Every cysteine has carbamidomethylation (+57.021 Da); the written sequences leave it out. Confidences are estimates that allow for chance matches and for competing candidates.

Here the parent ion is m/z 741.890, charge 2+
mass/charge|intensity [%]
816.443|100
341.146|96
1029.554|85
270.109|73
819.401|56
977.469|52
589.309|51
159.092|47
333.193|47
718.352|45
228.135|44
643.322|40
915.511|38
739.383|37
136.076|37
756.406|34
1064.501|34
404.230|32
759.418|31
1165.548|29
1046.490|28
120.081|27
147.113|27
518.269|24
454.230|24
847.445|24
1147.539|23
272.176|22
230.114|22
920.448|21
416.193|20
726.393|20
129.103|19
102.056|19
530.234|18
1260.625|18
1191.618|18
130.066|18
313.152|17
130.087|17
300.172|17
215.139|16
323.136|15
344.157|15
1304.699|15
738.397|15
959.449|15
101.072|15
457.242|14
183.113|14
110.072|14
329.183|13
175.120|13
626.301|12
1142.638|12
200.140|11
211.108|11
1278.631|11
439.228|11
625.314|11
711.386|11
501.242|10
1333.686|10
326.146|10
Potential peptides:
1) (fo)-SGPALNVGPIATAMR (toss-up)
2) S(fo)GPALNVGPIATAMR (long shot)
Organism: Trypanosoma brucei | Neutral mass: 1481.765 Da
Labelled peaks (top candidate):
175.12,y1
270.11,b3
313.15,a4
323.14,b4-H2O
341.15,b4
454.23,b5
759.42,y7
816.44,y8
915.51,y9
1029.55,y10
1142.64,y11

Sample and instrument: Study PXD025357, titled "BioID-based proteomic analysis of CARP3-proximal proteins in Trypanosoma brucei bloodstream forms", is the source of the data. The sample was sourced from Trypanosoma brucei. Conditions of this sample: material: cells; time: bloodstream form. The proteins were cleaved with trypsin. Mass spectrometer used: Q Exactive. The software merged each recognised isotope cluster into one peak at charge 1.